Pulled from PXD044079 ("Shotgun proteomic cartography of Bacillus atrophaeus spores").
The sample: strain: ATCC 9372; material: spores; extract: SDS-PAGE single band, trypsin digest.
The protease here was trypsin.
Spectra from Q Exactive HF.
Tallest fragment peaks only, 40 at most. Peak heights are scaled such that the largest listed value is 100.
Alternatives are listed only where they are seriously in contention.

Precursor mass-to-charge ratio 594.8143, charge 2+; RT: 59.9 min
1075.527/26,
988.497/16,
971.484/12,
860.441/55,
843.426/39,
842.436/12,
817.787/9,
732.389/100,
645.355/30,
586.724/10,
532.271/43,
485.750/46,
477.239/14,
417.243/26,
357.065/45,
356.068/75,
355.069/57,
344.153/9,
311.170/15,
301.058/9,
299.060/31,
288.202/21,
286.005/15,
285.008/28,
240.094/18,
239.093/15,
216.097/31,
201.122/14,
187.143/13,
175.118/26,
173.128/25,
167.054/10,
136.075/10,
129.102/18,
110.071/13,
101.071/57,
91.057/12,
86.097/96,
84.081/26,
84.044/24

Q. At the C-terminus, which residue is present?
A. That is arginine (R).

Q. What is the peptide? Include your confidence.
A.
1. LSQQSIDELR (confidence 0.99)

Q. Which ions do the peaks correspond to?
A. 175.118 (y1); 288.202 (y2); 417.243 (y3); 532.271 (y4); 645.355 (y5); 732.389 (y6); 860.441 (y7); 988.497 (y8); 1075.527 (y9); 201.122 (b2); 842.436 (y7-H2O); 843.426 (y7-NH3); 971.484 (y8-NH3); 485.750 (y8-H2O++); 311.170 (b3-H2O); 173.128 (a2); 216.097 (SQ internal); 344.153 (SQQ internal); 84.044 (imm. E-H2O); 86.097 (imm. L/I); 101.071 (imm. Q)

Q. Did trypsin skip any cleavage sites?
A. No, none.

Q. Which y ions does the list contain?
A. y1, y2, y3, y4, y5, y6, y7, y8 and y9.